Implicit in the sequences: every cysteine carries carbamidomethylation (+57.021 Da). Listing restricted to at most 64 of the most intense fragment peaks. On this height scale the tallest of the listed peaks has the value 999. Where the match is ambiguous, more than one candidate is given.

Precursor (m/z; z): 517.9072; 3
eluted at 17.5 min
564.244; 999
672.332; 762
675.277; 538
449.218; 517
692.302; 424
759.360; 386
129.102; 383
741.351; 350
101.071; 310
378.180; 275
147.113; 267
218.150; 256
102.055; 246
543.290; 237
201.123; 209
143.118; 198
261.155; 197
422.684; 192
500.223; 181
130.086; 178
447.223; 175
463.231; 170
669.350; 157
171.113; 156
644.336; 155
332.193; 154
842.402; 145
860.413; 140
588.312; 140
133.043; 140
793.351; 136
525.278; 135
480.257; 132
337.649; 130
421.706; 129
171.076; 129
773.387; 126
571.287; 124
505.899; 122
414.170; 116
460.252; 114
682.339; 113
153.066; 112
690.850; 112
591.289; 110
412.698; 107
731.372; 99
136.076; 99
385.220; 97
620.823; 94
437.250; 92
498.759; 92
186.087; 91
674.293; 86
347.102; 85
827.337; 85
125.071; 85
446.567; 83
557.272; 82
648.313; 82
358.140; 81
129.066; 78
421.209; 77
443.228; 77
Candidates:
  DLRGTESTQDACAK (secure)
Modified residues: only the fixed ones | Precursor mass error: +0.2 ppm | Explained intensity: 64% | Protein match: Ankyrin repeat and SAM domain-containing protein 1A (ANKS1A, Q92625) | Location: 954-967 | Species: Homo sapiens | Residues whose order the peaks leave open: D1-R3, G4-T5
Matched peaks:
564.244; 999 y5
672.332; 762 b6
675.277; 538 y6-NH3
449.218; 517 y4
692.302; 424 y6
759.360; 386 b7
129.102; 383 y1-H2O
741.351; 350 b7-H2O
101.071; 310 Imm-Q
378.180; 275 y3
147.113; 267 y1
218.150; 256 y2
102.055; 246 Imm-E
543.290; 237 b5
201.123; 209 a2
143.118; 198 ?
261.155; 197 ?
422.684; 192 ?
500.223; 181 ?
130.086; 178 y1-NH3
447.223; 175 ?
463.231; 170 ?
669.350; 157 ?
171.113; 156 ?
644.336; 155 a6
332.193; 154 ?
842.402; 145 b8-H2O
860.413; 140 b8
588.312; 140 ?
133.043; 140 Imm-C(cam)
793.351; 136 y7
525.278; 135 b5-H2O
480.257; 132 ?
337.649; 130 y6-H2O 2+
421.706; 129 b8-H2O 2+
171.076; 129 ?
773.387; 126 ?
571.287; 124 ?
505.899; 122 ?
414.170; 116 ?
460.252; 114 ?
682.339; 113 ?
153.066; 112 ?
690.850; 112 ?
591.289; 110 ?
412.698; 107 ?
731.372; 99 a7
136.076; 99 ?
385.220; 97 b3
620.823; 94 ?
437.250; 92 ?
498.759; 92 ?
186.087; 91 ?
674.293; 86 y6-H2O
347.102; 85 internal DAC
827.337; 85 ?
125.071; 85 ?
446.567; 83 ?
557.272; 82 ?
648.313; 82 ?
358.140; 81 ?
129.066; 78 ?
421.209; 77 ?
443.228; 77 ?

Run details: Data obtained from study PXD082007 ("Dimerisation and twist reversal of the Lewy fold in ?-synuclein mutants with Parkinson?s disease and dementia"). The sample analysed here came from Homo sapiens. Recorded for this sample: material: brain; extract: sarkosyl-insoluble fraction; method: label-free LC-MS/MS, Q Exactive Plus. The protein sample was treated with trypsin for digestion. The data were collected using HCD fragmentation.